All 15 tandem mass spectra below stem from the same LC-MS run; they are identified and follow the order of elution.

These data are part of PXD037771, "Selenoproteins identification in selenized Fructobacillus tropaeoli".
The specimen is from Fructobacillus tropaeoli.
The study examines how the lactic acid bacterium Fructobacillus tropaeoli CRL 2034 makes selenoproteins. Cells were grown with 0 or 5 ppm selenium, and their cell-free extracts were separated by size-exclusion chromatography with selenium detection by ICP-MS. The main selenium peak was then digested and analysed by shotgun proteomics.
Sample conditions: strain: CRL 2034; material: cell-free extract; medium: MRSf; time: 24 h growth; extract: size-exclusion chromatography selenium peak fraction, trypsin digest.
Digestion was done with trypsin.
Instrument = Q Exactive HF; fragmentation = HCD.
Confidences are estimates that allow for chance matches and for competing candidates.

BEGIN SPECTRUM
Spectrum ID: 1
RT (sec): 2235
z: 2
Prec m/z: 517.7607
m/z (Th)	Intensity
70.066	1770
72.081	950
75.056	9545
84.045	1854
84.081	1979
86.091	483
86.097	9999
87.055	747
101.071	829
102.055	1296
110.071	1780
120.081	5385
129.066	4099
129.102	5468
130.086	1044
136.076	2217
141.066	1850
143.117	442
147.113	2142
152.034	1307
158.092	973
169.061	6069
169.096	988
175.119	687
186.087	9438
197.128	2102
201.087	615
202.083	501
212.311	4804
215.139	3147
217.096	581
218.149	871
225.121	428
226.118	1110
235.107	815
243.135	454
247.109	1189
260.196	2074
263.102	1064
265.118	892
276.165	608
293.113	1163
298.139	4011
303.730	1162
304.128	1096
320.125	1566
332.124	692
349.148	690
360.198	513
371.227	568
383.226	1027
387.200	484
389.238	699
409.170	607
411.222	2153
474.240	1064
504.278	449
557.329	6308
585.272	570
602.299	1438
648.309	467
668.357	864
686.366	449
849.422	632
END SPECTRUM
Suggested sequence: GQYEPAEIK
Confidence in the match: near certain
Modifications: none | Calculated monoisotopic mass: 1033.5080 Da | Cleavages seen: 6 of 8
Annotation: 147.113 = y1, 260.196 = y2, 389.238 = y3, 557.329 = y5, 686.366 = y6, 849.422 = y7, 186.087 = b2, 349.148 = b3, 129.102 = y1-H2O, 130.086 = y1-NH3, 371.227 = y3-H2O, 668.357 = y6-H2O, 169.061 = b2-NH3, 332.124 = b3-NH3, 158.092 = a2, 298.139 = int(EPA), 411.222 = int(PAEI), 70.066 = imm(P), 84.045 = imm(E-H2O), 84.081 = imm(K-NH3), 86.097 = imm(L/I), 101.071 = imm(Q), 102.055 = imm(E), 136.076 = imm(Y)

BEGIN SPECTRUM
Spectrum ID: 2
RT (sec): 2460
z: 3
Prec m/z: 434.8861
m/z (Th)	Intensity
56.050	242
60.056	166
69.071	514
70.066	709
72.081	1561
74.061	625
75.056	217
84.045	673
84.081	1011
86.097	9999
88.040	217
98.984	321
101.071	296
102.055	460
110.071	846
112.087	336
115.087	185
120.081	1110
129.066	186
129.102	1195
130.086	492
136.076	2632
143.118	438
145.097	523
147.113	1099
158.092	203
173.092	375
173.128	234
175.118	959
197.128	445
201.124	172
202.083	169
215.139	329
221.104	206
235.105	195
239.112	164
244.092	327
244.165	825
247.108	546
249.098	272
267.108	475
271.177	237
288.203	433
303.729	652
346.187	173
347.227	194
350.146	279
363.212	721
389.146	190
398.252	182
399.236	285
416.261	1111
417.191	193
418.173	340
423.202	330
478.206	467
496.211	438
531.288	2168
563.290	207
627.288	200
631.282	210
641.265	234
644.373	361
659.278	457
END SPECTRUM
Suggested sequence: EHTAGYIDQIR
Confidence in the match: near certain
Modifications: none | Calculated monoisotopic mass: 1301.6364 Da | Cleavages seen: 7 of 10
Annotation: 175.118 = y1, 288.203 = y2, 416.261 = y3, 531.288 = y4, 644.373 = y5, 346.187 = y9+++, 267.108 = b2, 496.211 = b5, 659.278 = b6, 158.092 = y1-NH3, 271.177 = y2-NH3, 398.252 = y3-H2O, 399.236 = y3-NH3, 249.098 = b2-H2O, 350.146 = b3-H2O, 478.206 = b5-H2O, 641.265 = b6-H2O, 102.055 = a1, 239.112 = a2, 631.282 = a6, 129.066 = int(AG), 145.097 = int(TA-CO), 173.092 = int(TA), 244.092 = int(DQ), 74.061 = imm(T), 84.045 = imm(E-H2O), 86.097 = imm(L/I), 88.040 = imm(D), 101.071 = imm(Q), 110.071 = imm(H), 112.087 = imm(R-NH3), 136.076 = imm(Y)

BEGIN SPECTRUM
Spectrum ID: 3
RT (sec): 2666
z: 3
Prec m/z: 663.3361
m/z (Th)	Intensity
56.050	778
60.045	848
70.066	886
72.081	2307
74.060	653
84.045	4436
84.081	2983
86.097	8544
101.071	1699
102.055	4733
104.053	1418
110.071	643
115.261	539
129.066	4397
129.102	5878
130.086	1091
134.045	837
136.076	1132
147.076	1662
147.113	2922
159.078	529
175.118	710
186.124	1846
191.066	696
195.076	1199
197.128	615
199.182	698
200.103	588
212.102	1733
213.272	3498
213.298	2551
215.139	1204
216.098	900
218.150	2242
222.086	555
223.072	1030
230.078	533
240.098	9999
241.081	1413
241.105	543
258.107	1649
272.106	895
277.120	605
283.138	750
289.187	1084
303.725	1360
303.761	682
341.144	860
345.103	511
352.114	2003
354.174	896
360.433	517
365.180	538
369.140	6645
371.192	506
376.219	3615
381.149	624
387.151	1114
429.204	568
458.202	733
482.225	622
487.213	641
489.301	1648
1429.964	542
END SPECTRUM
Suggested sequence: EQELADGKDQASQVISAAK
Confidence in the match: very likely
Modifications: none | Calculated monoisotopic mass: 1986.9858 Da | Cleavages seen: 7 of 18 | Protein match: ATP synthase subunit b (atpF, A0A3F3H4D5) | Protein positions: 72-90 | Taxon: Fructobacillus tropaeoli
Annotation: 147.113 = y1, 74.060 = y1++, 218.150 = y2, 289.187 = y3, 376.219 = y4, 489.301 = y5, 258.107 = b2, 387.151 = b3, 129.102 = y1-H2O, 130.086 = y1-NH3, 240.098 = b2-H2O, 241.081 = b2-NH3, 369.140 = b3-H2O, 482.225 = b4-H2O, 102.055 = a1, 159.078 = int(AS), 186.124 = int(GK), 200.103 = int(QA), 216.098 = int(SQ), 371.192 = int(QEL), 60.045 = imm(S), 72.081 = imm(V), 84.045 = imm(E-H2O), 84.081 = imm(K-NH3), 86.097 = imm(L/I), 101.071 = imm(Q)

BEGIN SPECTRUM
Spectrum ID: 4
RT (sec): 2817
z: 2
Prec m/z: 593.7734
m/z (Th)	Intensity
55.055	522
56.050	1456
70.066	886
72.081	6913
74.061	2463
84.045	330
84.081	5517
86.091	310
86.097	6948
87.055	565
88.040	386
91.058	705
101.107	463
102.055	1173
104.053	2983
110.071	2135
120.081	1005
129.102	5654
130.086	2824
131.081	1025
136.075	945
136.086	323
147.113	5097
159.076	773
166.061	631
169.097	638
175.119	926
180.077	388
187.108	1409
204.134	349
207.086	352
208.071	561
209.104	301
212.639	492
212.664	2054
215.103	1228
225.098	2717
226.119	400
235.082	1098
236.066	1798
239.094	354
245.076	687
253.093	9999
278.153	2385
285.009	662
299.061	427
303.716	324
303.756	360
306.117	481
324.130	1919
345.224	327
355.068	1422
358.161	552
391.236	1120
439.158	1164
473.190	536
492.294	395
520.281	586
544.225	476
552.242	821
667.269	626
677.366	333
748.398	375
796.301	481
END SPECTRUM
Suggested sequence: DHADIDELMK
Confidence in the match: near certain
Modifications: none | Calculated monoisotopic mass: 1185.5336 Da | Cleavages seen: 8 of 9 | Protein match: ABC transporter ATP-binding protein (FTRO_0070210, A0A3F3HC81) | Protein positions: 106-115 | Taxon: Fructobacillus tropaeoli
Annotation: 147.113 = y1, 278.153 = y2, 391.236 = y3, 520.281 = y4, 748.398 = y6, 253.093 = b2, 324.130 = b3, 439.158 = b4, 552.242 = b5, 667.269 = b6, 129.102 = y1-H2O, 130.086 = y1-NH3, 235.082 = b2-H2O, 306.117 = b3-H2O, 88.040 = a1, 225.098 = a2, 209.104 = int(HA), 245.076 = int(DE), 358.161 = int(IDE), 473.190 = int(DIDE), 84.045 = imm(E-H2O), 84.081 = imm(K-NH3), 86.097 = imm(L/I), 101.107 = imm(K), 102.055 = imm(E), 104.053 = imm(M), 110.071 = imm(H)

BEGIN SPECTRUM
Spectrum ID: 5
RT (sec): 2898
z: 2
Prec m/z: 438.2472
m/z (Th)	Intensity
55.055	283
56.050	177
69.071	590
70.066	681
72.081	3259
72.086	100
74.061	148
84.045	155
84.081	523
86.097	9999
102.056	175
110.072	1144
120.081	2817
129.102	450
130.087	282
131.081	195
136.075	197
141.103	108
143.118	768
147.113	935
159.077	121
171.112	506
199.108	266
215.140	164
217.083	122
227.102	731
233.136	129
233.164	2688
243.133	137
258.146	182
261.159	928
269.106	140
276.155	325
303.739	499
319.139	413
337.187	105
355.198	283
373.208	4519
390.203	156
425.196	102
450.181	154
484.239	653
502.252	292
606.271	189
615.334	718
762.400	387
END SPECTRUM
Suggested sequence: IFLEPEK
Confidence in the match: near certain
Modifications: none | Calculated monoisotopic mass: 874.4800 Da | Cleavages seen: 6 of 6
Annotation: 147.113 = y1, 276.155 = y2, 373.208 = y3, 502.252 = y4, 615.334 = y5, 762.400 = y6, 261.159 = b2, 129.102 = y1-H2O, 130.087 = y1-NH3, 258.146 = y2-H2O, 355.198 = y3-H2O, 484.239 = y4-H2O, 233.164 = a2, 199.108 = int(EP-CO), 215.140 = int(LE-CO), 227.102 = int(EP), 243.133 = int(LE), 390.203 = int(FLE), 70.066 = imm(P), 84.045 = imm(E-H2O), 84.081 = imm(K-NH3), 86.097 = imm(L/I), 102.056 = imm(E), 120.081 = imm(F)

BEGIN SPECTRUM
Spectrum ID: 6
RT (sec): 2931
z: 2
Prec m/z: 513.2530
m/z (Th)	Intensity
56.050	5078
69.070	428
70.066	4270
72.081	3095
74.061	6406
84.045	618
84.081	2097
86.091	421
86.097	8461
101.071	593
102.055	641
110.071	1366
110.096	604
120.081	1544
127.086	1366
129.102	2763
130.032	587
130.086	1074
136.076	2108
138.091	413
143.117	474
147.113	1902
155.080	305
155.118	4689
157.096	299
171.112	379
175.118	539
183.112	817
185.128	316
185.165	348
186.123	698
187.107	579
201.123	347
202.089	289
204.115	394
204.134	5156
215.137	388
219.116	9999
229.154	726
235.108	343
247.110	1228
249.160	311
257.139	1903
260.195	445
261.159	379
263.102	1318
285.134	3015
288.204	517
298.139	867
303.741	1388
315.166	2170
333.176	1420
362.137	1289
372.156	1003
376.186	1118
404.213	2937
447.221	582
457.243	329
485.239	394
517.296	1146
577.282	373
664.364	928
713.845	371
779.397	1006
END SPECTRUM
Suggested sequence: M(ox)VDFLAEGK
Confidence in the match: near certain
Modifications: oxidation on M1 | Calculated monoisotopic mass: 1024.4899 Da | Cleavages seen: 7 of 8 | Protein match: ABC transporter ATP-binding protein (FTRO_0070210, A0A3F3HC81) | Protein positions: 215-223 | Taxon: Fructobacillus tropaeoli
Annotation: 147.113 = y1, 204.134 = y2, 333.176 = y3, 404.213 = y4, 517.296 = y5, 664.364 = y6, 779.397 = y7, 247.110 = b2, 362.137 = b3, 129.102 = y1-H2O, 130.086 = y1-NH3, 186.123 = y2-H2O, 187.107 = y2-NH3, 315.166 = y3-H2O, 183.112 = b2-CH4SO, 298.139 = b3-CH4SO, 219.116 = a2, 185.128 = int(LA), 235.108 = int(DF-CO), 261.159 = int(FL), 263.102 = int(DF), 376.186 = int(DFL), 447.221 = int(DFLA), 72.081 = imm(V), 84.045 = imm(E-H2O), 84.081 = imm(K-NH3), 86.097 = imm(L/I), 102.055 = imm(E), 120.081 = imm(F)

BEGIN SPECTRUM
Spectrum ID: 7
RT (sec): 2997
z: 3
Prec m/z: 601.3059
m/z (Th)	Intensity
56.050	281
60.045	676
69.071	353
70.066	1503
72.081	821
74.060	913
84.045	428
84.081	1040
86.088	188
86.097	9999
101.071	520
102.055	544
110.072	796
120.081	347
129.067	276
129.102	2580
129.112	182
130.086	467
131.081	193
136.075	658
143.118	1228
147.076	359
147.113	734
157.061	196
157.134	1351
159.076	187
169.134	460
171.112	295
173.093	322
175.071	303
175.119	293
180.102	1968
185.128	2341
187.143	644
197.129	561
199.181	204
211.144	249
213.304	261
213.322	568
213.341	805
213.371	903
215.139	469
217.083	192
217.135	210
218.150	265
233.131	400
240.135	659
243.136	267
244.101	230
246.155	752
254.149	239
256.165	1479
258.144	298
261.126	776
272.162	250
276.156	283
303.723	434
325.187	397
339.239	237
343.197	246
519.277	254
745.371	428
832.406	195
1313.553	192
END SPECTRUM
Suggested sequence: IM(ox)IEKPFGTSYATAEK
Confidence in the match: very likely
Modifications: oxidation on M2 | Calculated monoisotopic mass: 1800.8968 Da | Cleavages seen: 4 of 15 | Protein match: Glucose-6-phosphate 1-dehydrogenase (zwf, A0ABN9YYD4) | Protein positions: 144-159 | Taxon: Fructobacillus tropaeoli
Annotation: 147.113 = y1, 74.060 = y1++, 276.156 = y2, 519.277 = y5, 261.126 = b2, 129.102 = y1-H2O, 130.086 = y1-NH3, 258.144 = y2-H2O, 197.129 = b2-CH4SO, 233.131 = a2, 60.045 = imm(S), 70.066 = imm(P), 84.045 = imm(E-H2O), 84.081 = imm(K-NH3), 86.097 = imm(L/I), 102.055 = imm(E), 120.081 = imm(F), 136.075 = imm(Y)

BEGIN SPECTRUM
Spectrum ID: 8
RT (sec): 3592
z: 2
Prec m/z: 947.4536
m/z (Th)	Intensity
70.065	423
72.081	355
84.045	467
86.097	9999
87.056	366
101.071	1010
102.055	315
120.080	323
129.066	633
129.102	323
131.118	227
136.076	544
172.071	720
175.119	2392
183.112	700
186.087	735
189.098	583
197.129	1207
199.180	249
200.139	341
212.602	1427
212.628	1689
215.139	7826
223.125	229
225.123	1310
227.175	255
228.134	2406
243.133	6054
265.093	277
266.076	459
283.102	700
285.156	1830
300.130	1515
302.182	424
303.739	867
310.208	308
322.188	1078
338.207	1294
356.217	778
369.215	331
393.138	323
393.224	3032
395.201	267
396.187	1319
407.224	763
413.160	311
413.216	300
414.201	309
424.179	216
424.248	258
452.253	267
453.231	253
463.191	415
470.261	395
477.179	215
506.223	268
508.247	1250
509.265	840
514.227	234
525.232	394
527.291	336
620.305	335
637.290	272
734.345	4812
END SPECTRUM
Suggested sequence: EILNGQYDNLPEDAFR
Confidence in the match: near certain
Modifications: none | Calculated monoisotopic mass: 1892.8905 Da | Cleavages seen: 9 of 15 | Protein match: ATP synthase subunit beta (atpD, A0A3F3H0Q5) | Protein positions: 434-449 | Taxon: Fructobacillus tropaeoli
Annotation: 175.119 = y1, 322.188 = y2, 393.224 = y3, 508.247 = y4, 637.290 = y5, 734.345 = y6, 243.133 = b2, 356.217 = b3, 470.261 = b4, 225.123 = b2-H2O, 338.207 = b3-H2O, 452.253 = b4-H2O, 453.231 = b4-NH3, 509.265 = b5-H2O, 102.055 = a1, 215.139 = a2, 172.071 = int(NG), 186.087 = int(GQ), 199.180 = int(IL-CO), 200.139 = int(LN-CO), 227.175 = int(IL), 228.134 = int(LN), 285.156 = int(LNG), 300.130 = int(NGQ), 393.138 = int(YDN), 413.216 = int(LNGQ), 463.191 = int(NGQY), 506.223 = int(YDNL), 70.065 = imm(P), 84.045 = imm(E-H2O), 86.097 = imm(L/I), 87.056 = imm(N), 101.071 = imm(Q), 120.080 = imm(F), 136.076 = imm(Y)

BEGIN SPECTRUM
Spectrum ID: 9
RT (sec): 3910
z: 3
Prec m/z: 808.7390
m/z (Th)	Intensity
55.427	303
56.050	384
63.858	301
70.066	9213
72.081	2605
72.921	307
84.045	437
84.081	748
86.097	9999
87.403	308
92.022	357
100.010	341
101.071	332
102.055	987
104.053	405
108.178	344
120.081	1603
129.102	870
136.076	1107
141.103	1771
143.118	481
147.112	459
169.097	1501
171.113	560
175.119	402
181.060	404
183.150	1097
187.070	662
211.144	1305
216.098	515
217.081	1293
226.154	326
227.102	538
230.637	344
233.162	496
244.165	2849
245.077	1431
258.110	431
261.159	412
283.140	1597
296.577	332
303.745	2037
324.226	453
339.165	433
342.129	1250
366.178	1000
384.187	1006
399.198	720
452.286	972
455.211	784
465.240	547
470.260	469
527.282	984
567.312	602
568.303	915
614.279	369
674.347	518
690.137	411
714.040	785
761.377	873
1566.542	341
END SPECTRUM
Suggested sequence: DEPLLQDAEGLPANTVSFGPEPK
Confidence in the match: very likely
Modifications: none | Calculated monoisotopic mass: 2423.1856 Da | Cleavages seen: 10 of 22 | Protein match: UDP-N-acetylmuramoyl-tripeptide--D-alanyl-D-alanine ligase (murF, A0ABN9YU68) | Protein positions: 221-243 | Taxon: Fructobacillus tropaeoli
Annotation: 147.112 = y1, 244.165 = y2, 470.260 = y4, 527.282 = y5, 674.347 = y6, 761.377 = y7, 245.077 = b2, 342.129 = b3, 455.211 = b4, 568.303 = b5, 129.102 = y1-H2O, 226.154 = y2-H2O, 217.081 = a2, 141.103 = int(PA-CO), 143.118 = int(GL-CO), 169.097 = int(PA), 171.113 = int(GL), 183.150 = int(PL-CO), 187.070 = int(DA), 211.144 = int(PL), 216.098 = int(NT), 227.102 = int(EP), 258.110 = int(AEG), 283.140 = int(PAN), 324.226 = int(PLL), 384.187 = int(PANT), 452.286 = int(PLLQ), 567.312 = int(PLLQD), 70.066 = imm(P), 72.081 = imm(V), 84.045 = imm(E-H2O), 84.081 = imm(K-NH3), 86.097 = imm(L/I), 101.071 = imm(Q), 102.055 = imm(E), 120.081 = imm(F)

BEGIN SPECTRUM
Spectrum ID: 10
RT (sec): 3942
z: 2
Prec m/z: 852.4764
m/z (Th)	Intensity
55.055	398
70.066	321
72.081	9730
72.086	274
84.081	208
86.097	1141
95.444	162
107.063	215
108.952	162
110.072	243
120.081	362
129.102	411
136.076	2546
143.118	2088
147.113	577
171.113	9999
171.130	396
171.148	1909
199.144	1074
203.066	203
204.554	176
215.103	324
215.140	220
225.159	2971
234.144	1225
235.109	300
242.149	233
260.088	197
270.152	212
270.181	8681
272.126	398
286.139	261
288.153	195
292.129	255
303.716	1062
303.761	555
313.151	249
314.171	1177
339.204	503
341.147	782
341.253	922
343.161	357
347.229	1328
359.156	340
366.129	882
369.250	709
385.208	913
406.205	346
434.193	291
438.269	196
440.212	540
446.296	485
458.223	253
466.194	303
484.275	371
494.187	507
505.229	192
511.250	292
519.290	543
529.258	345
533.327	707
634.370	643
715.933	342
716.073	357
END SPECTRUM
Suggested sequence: VAVVDGSVTELTSVLSK
Confidence in the match: near certain
Modifications: none | Calculated monoisotopic mass: 1702.9353 Da | Cleavages seen: 10 of 16 | Protein match: Glyceraldehyde-3-phosphate dehydrogenase (gapA1, A0A3F3H9C5) | Protein positions: 238-254 | Taxon: Fructobacillus tropaeoli
Annotation: 147.113 = y1, 234.144 = y2, 347.229 = y3, 446.296 = y4, 533.327 = y5, 634.370 = y6, 171.113 = b2, 270.181 = b3, 369.250 = b4, 484.275 = b5, 129.102 = y1-H2O, 143.118 = a2, 341.253 = a4, 171.148 = int(VV-CO), 199.144 = int(VV), 215.103 = int(VD), 215.140 = int(LT), 260.088 = int(DGS), 272.126 = int(VDG), 288.153 = int(SVT), 314.171 = int(VVD), 359.156 = int(VDGS), 385.208 = int(AVVD), 72.081 = imm(V), 84.081 = imm(K-NH3), 86.097 = imm(L/I)

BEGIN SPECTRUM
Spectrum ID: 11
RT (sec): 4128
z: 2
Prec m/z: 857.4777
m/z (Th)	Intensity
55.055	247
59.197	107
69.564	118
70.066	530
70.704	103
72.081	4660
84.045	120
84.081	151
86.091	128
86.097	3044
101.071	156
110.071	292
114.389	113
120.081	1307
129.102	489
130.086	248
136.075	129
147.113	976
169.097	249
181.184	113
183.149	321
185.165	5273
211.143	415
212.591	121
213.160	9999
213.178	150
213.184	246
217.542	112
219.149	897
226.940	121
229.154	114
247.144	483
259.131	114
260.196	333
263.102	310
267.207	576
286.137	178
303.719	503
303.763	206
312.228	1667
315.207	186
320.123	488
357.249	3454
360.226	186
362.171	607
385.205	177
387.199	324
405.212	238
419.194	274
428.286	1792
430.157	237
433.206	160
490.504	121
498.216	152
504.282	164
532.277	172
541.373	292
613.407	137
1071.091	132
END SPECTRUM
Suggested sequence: VLVFDGIDENALAPLK
Confidence in the match: very likely
Modifications: none | Calculated monoisotopic mass: 1712.9349 Da | Cleavages seen: 7 of 15
Annotation: 147.113 = y1, 260.196 = y2, 357.249 = y3, 428.286 = y4, 541.373 = y5, 213.160 = b2, 312.228 = b3, 129.102 = y1-H2O, 130.086 = y1-NH3, 185.165 = a2, 169.097 = int(AP), 183.149 = int(PL-CO), 211.143 = int(PL), 219.149 = int(VF-CO), 247.144 = int(VF), 263.102 = int(FD), 320.123 = int(FDG), 360.226 = int(LVF), 362.171 = int(VFD), 419.194 = int(VFDG), 430.157 = int(DENA), 433.206 = int(FDGI), 70.066 = imm(P), 72.081 = imm(V), 84.045 = imm(E-H2O), 84.081 = imm(K-NH3), 86.097 = imm(L/I), 120.081 = imm(F)

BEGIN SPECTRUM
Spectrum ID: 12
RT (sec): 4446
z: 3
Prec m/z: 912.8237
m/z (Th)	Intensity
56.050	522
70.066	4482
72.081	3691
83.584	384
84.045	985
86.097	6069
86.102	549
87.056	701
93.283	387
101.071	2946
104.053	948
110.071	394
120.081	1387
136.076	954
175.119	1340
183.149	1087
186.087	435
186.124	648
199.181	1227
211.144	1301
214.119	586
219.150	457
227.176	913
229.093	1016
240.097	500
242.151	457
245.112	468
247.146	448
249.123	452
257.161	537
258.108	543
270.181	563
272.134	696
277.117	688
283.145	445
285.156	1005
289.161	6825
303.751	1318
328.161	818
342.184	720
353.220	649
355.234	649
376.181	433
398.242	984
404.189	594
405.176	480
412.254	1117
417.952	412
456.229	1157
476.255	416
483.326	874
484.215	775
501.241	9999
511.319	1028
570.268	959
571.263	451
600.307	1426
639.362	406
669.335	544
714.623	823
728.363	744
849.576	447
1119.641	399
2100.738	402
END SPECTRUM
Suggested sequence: LLQGVGAGVGLPLMNNVVFEQVPDNR
Confidence in the match: very likely
Modifications: none | Calculated monoisotopic mass: 2735.4429 Da | Cleavages seen: 10 of 25 | Protein match: MFS family (AraJ) (FTRO_0060400, A0A3F3H1Y2) | Protein positions: 108-133 | Taxon: Fructobacillus tropaeoli
Annotation: 175.119 = y1, 289.161 = y2, 404.189 = y3, 501.241 = y4, 600.307 = y5, 728.363 = y6, 227.176 = b2, 355.234 = b3, 412.254 = b4, 511.319 = b5, 272.134 = y2-NH3, 484.215 = y4-NH3, 199.181 = a2, 483.326 = a5, 183.149 = int(LP-CO), 186.087 = int(QG), 186.124 = int(NV-CO), 211.144 = int(LP), 214.119 = int(NV), 219.150 = int(VF-CO), 229.093 = int(NN), 240.097 = int(EQ-H2O), 242.151 = int(LQ), 247.146 = int(VF), 249.123 = int(FE-CO), 258.108 = int(EQ), 270.181 = int(VGL), 277.117 = int(FE), 285.156 = int(QGV), 328.161 = int(NNV), 342.184 = int(PLM), 398.242 = int(LQGV), 405.176 = int(FEQ), 456.229 = int(PLMN), 570.268 = int(PLMNN), 669.335 = int(PLMNNV), 70.066 = imm(P), 72.081 = imm(V), 84.045 = imm(E-H2O), 86.097 = imm(L/I), 87.056 = imm(N), 101.071 = imm(Q), 104.053 = imm(M), 120.081 = imm(F)

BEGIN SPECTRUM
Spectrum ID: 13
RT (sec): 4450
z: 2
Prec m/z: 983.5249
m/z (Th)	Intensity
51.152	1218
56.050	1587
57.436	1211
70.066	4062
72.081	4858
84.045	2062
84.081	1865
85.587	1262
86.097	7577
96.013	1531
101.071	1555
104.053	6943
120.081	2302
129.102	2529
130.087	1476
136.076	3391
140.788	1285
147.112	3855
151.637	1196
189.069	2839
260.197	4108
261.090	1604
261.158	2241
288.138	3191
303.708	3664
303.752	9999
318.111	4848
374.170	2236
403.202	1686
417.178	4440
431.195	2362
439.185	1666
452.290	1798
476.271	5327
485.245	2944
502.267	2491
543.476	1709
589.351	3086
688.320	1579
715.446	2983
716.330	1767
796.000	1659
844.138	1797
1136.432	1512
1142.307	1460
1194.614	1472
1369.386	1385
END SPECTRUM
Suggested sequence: VGMELFYQAGPAIITDLK
Confidence in the match: very likely
Modifications: none | Calculated monoisotopic mass: 1965.0281 Da | Cleavages seen: 6 of 17 | Protein match: Orotidine 5'-phosphate decarboxylase (pyrF, A0A3F3GZI9) | Protein positions: 34-51 | Taxon: Fructobacillus tropaeoli
Annotation: 147.112 = y1, 260.197 = y2, 476.271 = y4, 589.351 = y5, 288.138 = b3, 417.178 = b4, 130.087 = y1-NH3, 129.102 = a2, 189.069 = int(GM), 261.090 = int(ME), 261.158 = int(LF), 318.111 = int(GME), 431.195 = int(GMEL), 70.066 = imm(P), 72.081 = imm(V), 84.045 = imm(E-H2O), 84.081 = imm(K-NH3), 86.097 = imm(L/I), 101.071 = imm(Q), 104.053 = imm(M), 120.081 = imm(F), 136.076 = imm(Y)

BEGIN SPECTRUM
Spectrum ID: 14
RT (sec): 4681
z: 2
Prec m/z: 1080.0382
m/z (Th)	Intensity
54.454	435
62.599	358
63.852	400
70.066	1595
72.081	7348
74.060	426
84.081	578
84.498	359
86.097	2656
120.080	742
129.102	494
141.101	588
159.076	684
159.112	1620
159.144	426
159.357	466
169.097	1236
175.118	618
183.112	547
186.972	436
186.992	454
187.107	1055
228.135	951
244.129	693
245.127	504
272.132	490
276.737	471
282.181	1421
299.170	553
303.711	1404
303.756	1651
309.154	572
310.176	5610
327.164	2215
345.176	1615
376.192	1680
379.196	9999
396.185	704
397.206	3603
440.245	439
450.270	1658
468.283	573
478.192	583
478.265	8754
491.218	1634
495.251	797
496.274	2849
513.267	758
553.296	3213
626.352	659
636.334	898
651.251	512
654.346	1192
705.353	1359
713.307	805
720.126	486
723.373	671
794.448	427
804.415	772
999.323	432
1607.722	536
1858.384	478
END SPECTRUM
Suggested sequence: (pyro)-QVVSVGTSVIPFLENDDSNR
Confidence in the match: very likely
Modifications: cyclisation to pyroglutamate on the N-terminus | Calculated monoisotopic mass: 2158.0542 Da | Cleavages seen: 8 of 19 | Protein match: DNA-directed RNA polymerase subunit beta (rpoB, A0A3F3HHE0) | Protein positions: 623-642 | Taxon: Fructobacillus tropaeoli
Annotation: 175.118 = y1, 376.192 = y3, 491.218 = y4, 310.176 = b3, 397.206 = b4, 496.274 = b5, 553.296 = b6, 654.346 = b7, 272.132 = y2-NH3, 379.196 = b4-H2O, 478.265 = b5-H2O, 636.334 = b7-H2O, 183.112 = a2, 282.181 = a3, 468.283 = a5, 626.352 = a7, 159.076 = int(GT), 159.112 = int(VS-CO), 169.097 = int(VS-H2O), 187.107 = int(VS), 244.129 = int(SVG), 245.127 = int(PF), 345.176 = int(SVGT), 70.066 = imm(P), 72.081 = imm(V), 74.060 = imm(T), 86.097 = imm(L/I), 120.080 = imm(F)

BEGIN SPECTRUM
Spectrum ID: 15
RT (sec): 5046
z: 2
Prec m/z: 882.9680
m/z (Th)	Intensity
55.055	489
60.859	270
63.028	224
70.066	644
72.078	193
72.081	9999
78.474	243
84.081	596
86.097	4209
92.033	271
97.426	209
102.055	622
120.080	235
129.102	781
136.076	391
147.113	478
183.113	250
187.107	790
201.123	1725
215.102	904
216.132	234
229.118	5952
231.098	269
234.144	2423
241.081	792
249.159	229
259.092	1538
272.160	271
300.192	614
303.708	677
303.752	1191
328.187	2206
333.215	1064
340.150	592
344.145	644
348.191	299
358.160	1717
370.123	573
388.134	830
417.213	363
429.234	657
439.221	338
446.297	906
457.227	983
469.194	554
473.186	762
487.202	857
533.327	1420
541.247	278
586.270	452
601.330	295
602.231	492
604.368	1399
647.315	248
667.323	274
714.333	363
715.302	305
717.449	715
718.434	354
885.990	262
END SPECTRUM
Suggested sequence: LDVEEEVAYIASLVSK
Confidence in the match: near certain
Modifications: none | Calculated monoisotopic mass: 1763.9193 Da | Cleavages seen: 11 of 15 | Protein match: Methionine--tRNA ligase (metG, A0A3F3HG39) | Protein positions: 527-542 | Taxon: Fructobacillus tropaeoli
Annotation: 147.113 = y1, 234.144 = y2, 333.215 = y3, 446.297 = y4, 533.327 = y5, 604.368 = y6, 717.449 = y7, 229.118 = b2, 328.187 = b3, 457.227 = b4, 586.270 = b5, 129.102 = y1-H2O, 216.132 = y2-H2O, 439.221 = b4-H2O, 201.123 = a2, 300.192 = a3, 429.234 = a4, 187.107 = int(VS), 215.102 = int(DV), 231.098 = int(EE-CO), 241.081 = int(EE-H2O), 259.092 = int(EE), 272.160 = int(IAS), 340.150 = int(VEE-H2O), 344.145 = int(DVE), 348.191 = int(AYI), 358.160 = int(VEE), 370.123 = int(EEE-H2O), 388.134 = int(EEE), 473.186 = int(DVEE), 487.202 = int(VEEE), 72.081 = imm(V), 84.081 = imm(K-NH3), 86.097 = imm(L/I), 102.055 = imm(E), 136.076 = imm(Y)